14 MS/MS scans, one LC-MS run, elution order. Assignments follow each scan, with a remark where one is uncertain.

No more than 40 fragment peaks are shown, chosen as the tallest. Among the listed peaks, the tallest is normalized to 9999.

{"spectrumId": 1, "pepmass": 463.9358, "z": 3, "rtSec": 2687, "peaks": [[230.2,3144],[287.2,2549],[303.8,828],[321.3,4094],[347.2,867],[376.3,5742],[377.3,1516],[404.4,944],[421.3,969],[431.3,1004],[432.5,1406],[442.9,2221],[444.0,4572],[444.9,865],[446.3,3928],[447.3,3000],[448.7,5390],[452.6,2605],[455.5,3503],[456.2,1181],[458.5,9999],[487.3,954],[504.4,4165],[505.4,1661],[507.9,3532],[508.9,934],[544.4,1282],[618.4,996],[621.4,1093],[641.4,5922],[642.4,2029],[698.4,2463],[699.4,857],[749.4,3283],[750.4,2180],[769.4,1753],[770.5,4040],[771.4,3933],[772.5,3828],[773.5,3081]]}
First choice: [+229.1629]-T[+27.9949]VYQHQK[+229.1629] - highly likely
Calculated mass: 1388.7818 Da
Precursor error: +2.7 ppm
Bond coverage: 4 of 6
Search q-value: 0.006
Protein's organism: Bos taurus
Measured neutral mass: 1388.786 Da
Annotated peaks:
321.3: y3^2
376.3: y1
377.3: y1 isotope
444.0: b5^2
487.3: y2-NH3
504.4: y2
505.4: y2 isotope
507.9: b6^2
621.4: b3
641.4: y3
642.4: y3 isotope
749.4: b4
769.4: y4

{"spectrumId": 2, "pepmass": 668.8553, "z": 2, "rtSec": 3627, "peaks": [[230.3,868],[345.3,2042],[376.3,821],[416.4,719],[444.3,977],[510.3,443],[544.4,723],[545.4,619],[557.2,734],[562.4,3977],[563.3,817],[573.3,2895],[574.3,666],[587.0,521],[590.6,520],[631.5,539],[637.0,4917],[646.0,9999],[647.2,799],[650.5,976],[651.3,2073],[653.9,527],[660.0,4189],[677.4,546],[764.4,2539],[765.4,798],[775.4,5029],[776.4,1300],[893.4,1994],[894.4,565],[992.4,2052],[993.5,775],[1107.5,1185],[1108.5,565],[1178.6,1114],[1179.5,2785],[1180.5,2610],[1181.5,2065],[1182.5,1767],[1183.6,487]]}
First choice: [+229.1629]-DVESDS[+27.9949]AK[+229.1629] - highly likely
Calculated mass: 1335.6924 Da
Precursor error: +2.7 ppm
Bond coverage: 6 of 7
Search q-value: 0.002
Protein's organism: Homo sapiens
Measured neutral mass: 1335.696 Da
Annotated peaks:
345.3: b1
376.3: y1
416.4: a2
444.3: b2
544.4: y3-H2O
562.4: y3
563.3: y3 isotope
573.3: b3
574.3: b3 isotope
660.0: precursor-H2O^2
677.4: y4
764.4: y5
765.4: y5 isotope
775.4: b5
776.4: b5 isotope
893.4: y6
894.4: y6 isotope
992.4: y7
993.5: y7 isotope

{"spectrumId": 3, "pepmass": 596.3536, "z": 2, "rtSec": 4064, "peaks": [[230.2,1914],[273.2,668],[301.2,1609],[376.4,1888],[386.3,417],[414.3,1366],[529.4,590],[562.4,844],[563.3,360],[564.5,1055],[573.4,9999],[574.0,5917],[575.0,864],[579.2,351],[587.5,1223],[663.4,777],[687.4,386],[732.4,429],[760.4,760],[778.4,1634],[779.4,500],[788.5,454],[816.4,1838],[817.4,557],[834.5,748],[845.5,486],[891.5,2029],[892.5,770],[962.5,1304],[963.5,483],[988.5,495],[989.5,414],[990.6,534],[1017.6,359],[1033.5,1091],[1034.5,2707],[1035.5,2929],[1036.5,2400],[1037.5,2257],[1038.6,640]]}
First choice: [+229.1629]-ALS[+27.9949]TGEK[+229.1629] - highly likely
Calculated mass: 1190.6912 Da
Precursor error: +1.2 ppm
Bond coverage: 6 of 6
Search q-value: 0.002
Measured neutral mass: 1190.693 Da
Annotated peaks:
273.2: a1
301.2: b1
376.4: y1
386.3: a2
414.3: b2
529.4: b3
562.4: y3
563.3: y3 isotope
587.5: precursor-H2O^2
663.4: y4
687.4: b5
760.4: y5-H2O
778.4: y5
779.4: y5 isotope
788.5: a6
816.4: b6
817.4: b6 isotope
891.5: y6
892.5: y6 isotope

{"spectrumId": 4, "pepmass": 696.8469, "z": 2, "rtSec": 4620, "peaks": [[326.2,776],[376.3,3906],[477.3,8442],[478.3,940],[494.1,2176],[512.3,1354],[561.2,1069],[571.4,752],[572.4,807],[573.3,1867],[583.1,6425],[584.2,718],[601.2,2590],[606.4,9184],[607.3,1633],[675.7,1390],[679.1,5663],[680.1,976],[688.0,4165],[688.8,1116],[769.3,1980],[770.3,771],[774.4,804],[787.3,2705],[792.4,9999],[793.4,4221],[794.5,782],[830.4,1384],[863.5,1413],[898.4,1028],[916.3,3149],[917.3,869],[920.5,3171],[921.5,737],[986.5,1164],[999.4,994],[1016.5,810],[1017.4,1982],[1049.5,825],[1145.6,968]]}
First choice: EVDEGAWETK[+229.1629] - almost certain
Calculated mass: 1391.6772 Da
Precursor error: +1.5 ppm
Bond coverage: 8 of 9
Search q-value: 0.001
Protein's organism: Homo sapiens
Measured neutral mass: 1391.679 Da
Annotated peaks:
326.2: b3-H2O
376.3: y1
477.3: y2
478.3: y2 isotope
512.3: b5-H2O
583.1: y8^2
601.2: b6
606.4: y3
607.3: y3 isotope
688.0: precursor-H2O^2
769.3: b7-H2O
774.4: y4-H2O
787.3: b7
792.4: y4
793.4: y4 isotope
863.5: y5
898.4: b8-H2O
916.3: b8
917.3: b8 isotope
920.5: y6
921.5: y6 isotope
999.4: b9-H2O
1017.4: b9
1049.5: y7

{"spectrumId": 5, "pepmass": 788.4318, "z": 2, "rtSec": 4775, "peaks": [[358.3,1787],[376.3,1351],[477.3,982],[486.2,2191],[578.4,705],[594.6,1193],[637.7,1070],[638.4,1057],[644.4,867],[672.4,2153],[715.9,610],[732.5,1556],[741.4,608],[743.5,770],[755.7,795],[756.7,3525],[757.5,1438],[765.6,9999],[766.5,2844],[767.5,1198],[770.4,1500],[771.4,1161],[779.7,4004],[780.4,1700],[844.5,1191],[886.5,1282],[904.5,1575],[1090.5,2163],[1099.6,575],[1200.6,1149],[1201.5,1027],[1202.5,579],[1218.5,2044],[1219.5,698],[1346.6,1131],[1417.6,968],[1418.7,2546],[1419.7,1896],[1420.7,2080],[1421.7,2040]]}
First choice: [+229.1629]-QQWS[+27.9949]GPGTTK[+229.1629] - highly likely
Calculated mass: 1574.8459 Da
Precursor error: +2.0 ppm
Bond coverage: 7 of 9
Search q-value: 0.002
Protein's organism: Homo sapiens
Measured neutral mass: 1574.849 Da
Annotated peaks:
358.3: b1 or y1-H2O
376.3: y1
477.3: y2
486.2: b2
578.4: y3
644.4: a3
672.4: b3
732.5: y5
770.4: b4-NH3
779.7: precursor-H2O^2
780.4: precursor-NH3^2
844.5: b5
886.5: y7-H2O
904.5: y7
1090.5: y8
1099.6: b8
1200.6: b9
1201.5: b9 isotope
1218.5: y9
1219.5: y9 isotope

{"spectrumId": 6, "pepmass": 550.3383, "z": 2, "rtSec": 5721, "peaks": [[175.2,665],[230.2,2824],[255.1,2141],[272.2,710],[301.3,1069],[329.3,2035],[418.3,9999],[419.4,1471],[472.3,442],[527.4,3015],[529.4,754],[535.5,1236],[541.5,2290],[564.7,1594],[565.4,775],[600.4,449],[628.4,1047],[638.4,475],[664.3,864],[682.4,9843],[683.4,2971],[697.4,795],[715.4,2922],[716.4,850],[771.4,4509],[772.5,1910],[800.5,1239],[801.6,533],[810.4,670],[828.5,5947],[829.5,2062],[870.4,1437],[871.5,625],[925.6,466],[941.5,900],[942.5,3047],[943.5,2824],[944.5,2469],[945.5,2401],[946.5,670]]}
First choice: [+229.1629]-VAT[+27.9949]VSLPR - highly likely
Calculated mass: 1098.6600 Da
Precursor error: +1.9 ppm
Bond coverage: 6 of 7
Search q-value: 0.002
Protein's organism: Sus scrofa
Measured neutral mass: 1098.662 Da
Annotated peaks:
175.2: y1
255.1: y2-NH3
272.2: y2
301.3: a1
329.3: b1
472.3: y4
529.4: b3
541.5: precursor-H2O^2
600.4: a4
628.4: b4
697.4: b5-H2O
715.4: b5
716.4: b5 isotope
771.4: y7
772.5: y7 isotope
800.5: a6
810.4: b6-H2O
828.5: b6
829.5: b6 isotope
925.6: b7

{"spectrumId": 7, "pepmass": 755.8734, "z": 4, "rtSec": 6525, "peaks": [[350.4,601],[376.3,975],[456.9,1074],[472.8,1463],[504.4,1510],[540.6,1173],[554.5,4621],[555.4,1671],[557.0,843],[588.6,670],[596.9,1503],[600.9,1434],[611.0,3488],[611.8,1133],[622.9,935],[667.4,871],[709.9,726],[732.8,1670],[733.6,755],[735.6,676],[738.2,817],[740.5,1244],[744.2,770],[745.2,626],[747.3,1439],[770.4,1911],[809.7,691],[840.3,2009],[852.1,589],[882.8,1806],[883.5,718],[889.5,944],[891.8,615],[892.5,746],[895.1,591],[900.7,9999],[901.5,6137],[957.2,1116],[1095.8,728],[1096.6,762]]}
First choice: [+229.1629]-SMNHMNYLPSQEDMPHNQFIK[+229.1629] with an M+1 precursor - almost certain
Calculated mass: 3018.4556 Da
Bond coverage: 6 of 20
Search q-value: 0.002
Protein's organism: Homo sapiens
Measured neutral mass: 3019.464 Da (M+1 peak)
Annotated peaks:
350.4: b4^2
376.3: y1
472.8: b6^2
554.5: b7^2
557.0: y7^2
600.9: y13^3
611.0: b8^2
735.6: y10-H2O^2
900.7: y13^2
957.2: y14^2

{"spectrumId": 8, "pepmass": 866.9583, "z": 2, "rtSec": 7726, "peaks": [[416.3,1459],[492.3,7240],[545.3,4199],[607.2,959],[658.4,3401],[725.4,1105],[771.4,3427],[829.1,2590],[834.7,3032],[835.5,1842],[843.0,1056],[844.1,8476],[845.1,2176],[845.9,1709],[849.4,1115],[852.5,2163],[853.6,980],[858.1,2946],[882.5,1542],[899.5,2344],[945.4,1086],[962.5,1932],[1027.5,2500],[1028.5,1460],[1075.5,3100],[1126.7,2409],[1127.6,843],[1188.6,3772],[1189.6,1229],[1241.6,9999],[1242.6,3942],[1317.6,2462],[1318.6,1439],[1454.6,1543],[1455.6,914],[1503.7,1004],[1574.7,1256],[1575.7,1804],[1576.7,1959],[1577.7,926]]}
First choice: [+229.1629]-WELLQQVDTS[+27.9949]TR - less likely; [+229.1629]-WELLQQVDT[+27.9949]STR - less likely; [+229.1629]-WELLQQVDTST[+27.9949]R - less likely
Protein's organism: Homo sapiens
Measured neutral mass: 1731.902 Da
Annotated peaks for the first candidate:
416.3: b1
492.3: y4
545.3: b2
607.2: y5
658.4: b3
771.4: b4
858.1: precursor-H2O^2
882.5: b5-NH3
899.5: b5
945.4: y8-NH3
962.5: y8
1027.5: b6
1028.5: b6 isotope
1075.5: y9
1126.7: b7
1127.6: b7 isotope
1188.6: y10
1189.6: y10 isotope
1241.6: b8
1242.6: b8 isotope
1317.6: y11
1318.6: y11 isotope

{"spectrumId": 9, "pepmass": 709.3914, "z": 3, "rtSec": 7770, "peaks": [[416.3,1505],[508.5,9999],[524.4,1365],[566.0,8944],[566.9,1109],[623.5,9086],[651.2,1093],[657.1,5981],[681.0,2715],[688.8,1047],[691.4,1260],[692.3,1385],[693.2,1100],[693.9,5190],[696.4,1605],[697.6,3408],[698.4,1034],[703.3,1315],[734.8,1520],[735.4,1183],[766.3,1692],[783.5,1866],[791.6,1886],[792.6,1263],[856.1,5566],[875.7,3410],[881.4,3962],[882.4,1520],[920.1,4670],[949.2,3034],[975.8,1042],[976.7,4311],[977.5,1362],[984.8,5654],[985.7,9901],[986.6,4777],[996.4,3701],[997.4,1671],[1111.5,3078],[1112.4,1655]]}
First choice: [+229.1629]-FFLEDDDK[+229.1629]LEQIR - almost certain
Calculated mass: 2125.1461 Da
Precursor error: +2.9 ppm
Bond coverage: 11 of 12
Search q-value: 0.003
Protein's organism: Homo sapiens
Measured neutral mass: 2125.152 Da
Annotated peaks:
416.3: y3
508.5: y6^2
524.4: b2
566.0: y7^2
623.5: y8^2
681.0: y9^2
703.3: precursor-H2O^3
734.8: b8^2
766.3: b4
791.6: b9^2
856.1: b10^2
875.7: y12^2
881.4: b5
882.4: b5 isotope
920.1: b11^2
976.7: b12^2
996.4: b6
997.4: b6 isotope
1111.5: b7
1112.4: b7 isotope

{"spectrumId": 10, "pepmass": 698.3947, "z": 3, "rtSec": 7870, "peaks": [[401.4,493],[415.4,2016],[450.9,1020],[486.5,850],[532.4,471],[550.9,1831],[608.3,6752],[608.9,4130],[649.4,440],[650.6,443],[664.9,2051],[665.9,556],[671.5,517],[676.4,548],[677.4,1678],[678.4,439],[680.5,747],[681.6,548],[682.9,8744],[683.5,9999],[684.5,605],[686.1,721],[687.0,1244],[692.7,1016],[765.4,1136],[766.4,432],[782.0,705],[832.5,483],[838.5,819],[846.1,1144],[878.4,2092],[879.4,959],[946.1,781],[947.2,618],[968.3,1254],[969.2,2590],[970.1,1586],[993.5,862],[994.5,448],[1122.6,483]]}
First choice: [+229.1629]-K[+229.1629]LEAAEDIAYQLS[+27.9949]R - more likely than not
Measured neutral mass: 2092.162 Da
Annotated peaks:
415.4: b3^2
450.9: b4^2
486.5: b5^2
550.9: b6^2
608.3: b7^2
664.9: b8^2
676.4: y5-H2O
677.4: y5-NH3
678.4: y5-NH3 isotope
683.5: b2-NH3
684.5: b2-NH3 isotope
692.7: precursor-H2O^3
765.4: y6
766.4: y6 isotope
782.0: b10^2
846.1: b11^2
878.4: y7
879.4: y7 isotope
993.5: y8
994.5: y8 isotope
1122.6: y9

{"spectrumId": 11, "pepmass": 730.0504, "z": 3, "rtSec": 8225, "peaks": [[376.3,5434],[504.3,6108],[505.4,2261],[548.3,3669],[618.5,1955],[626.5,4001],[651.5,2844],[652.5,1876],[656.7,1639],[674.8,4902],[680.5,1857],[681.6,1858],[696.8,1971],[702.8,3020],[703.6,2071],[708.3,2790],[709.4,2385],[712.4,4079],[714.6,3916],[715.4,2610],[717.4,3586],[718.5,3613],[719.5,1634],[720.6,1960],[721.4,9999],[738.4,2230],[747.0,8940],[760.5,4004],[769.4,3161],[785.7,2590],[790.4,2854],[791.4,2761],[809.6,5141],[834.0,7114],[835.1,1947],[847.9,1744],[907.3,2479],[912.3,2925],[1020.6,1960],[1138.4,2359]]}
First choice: [+229.1629]-FGSEFS[+27.9949]PELQASFQK[+229.1629] - about even; [+229.1629]-FGS[+27.9949]EFSPELQASFQK[+229.1629] - less likely
Protein's organism: Bos taurus
Measured neutral mass: 2187.129 Da
Annotated peaks for the first candidate:
376.3: y1
504.3: y2
626.5: b9^2
651.5: y3
681.6: b10-H2O^2
696.8: y10^2
720.6: y4-H2O
738.4: y4
760.5: b12-H2O^2
769.4: b12^2
809.6: y5
907.3: b14^2
912.3: b6
1138.4: b8

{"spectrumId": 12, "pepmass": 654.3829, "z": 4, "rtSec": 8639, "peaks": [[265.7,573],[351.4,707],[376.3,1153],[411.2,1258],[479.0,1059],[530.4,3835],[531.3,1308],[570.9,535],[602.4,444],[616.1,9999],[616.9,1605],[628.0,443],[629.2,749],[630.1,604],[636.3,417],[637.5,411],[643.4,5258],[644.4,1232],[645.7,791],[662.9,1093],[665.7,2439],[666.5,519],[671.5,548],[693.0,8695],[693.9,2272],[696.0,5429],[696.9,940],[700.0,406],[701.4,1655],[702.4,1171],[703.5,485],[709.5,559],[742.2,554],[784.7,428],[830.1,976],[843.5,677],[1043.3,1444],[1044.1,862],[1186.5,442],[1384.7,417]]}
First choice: [+229.1629]-AQDEGLLS[+27.9949]DVVPFK[+229.1629]VPGK[+229.1629] - about even
Measured neutral mass: 2613.502 Da
Annotated peaks:
265.7: y3^2
376.3: y1
411.2: b2-H2O
479.0: b7^2
530.4: y3
531.3: y3 isotope
616.1: y7^2
643.4: b10^2
665.7: y8^2
693.0: b11^2
830.1: y11^2
843.5: b6
1043.3: b15^2
1186.5: b9
1384.7: b11

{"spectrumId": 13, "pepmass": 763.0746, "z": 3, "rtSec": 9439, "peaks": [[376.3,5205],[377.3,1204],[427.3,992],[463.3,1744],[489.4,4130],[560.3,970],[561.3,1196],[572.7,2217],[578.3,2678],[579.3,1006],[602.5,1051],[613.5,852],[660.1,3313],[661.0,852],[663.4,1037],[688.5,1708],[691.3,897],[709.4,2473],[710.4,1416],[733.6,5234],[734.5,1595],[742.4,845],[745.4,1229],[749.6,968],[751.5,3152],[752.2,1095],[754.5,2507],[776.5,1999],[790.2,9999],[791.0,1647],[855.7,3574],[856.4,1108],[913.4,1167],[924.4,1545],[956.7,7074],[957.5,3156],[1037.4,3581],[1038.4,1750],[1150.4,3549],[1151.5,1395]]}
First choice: [+229.1629]-AVNYVGAGT[+27.9949]VEFIMDSK[+229.1629] - less likely
Measured neutral mass: 2286.202 Da
Annotated peaks:
376.3: y1
377.3: y1 isotope
463.3: y2
560.3: y3-H2O
561.3: y3-NH3
578.3: y3
579.3: y3 isotope
660.1: b11^2
691.3: y4-H2O
709.4: y4
710.4: y4 isotope
733.6: b12^2
776.5: b5
790.2: b13^2
855.7: b14^2
913.4: b15^2
956.7: b16^2

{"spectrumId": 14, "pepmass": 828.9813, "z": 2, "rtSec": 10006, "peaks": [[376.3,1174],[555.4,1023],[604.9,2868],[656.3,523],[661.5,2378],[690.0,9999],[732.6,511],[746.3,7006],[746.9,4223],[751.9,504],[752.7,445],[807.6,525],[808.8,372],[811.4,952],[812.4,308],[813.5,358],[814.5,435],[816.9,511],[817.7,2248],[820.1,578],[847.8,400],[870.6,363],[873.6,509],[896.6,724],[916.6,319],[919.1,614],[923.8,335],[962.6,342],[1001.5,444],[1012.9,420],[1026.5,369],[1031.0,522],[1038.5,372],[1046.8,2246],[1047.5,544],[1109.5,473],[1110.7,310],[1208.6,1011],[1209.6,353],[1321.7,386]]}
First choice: [+229.1629]-AVQQPDGLAVLGIF - highly likely
Calculated mass: 1655.9449 Da
Precursor error: +1.9 ppm
Bond coverage: 5 of 13
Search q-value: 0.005
Protein's organism: Homo sapiens
Measured neutral mass: 1655.948 Da
Annotated peaks:
656.3: b4
820.1: precursor-H2O^2
1001.5: y10
1038.5: b8
1109.5: b9
1110.7: b9 isotope
1208.6: b10
1209.6: b10 isotope
1321.7: b11

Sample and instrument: Material from Homo sapiens was analysed. Recorded for this sample: strain: OCI-AML3; material: cells. The protease here was trypsin. Precursor fragmentation: CID. Fragment masses are of low resolution, good to about 0.5 m/z.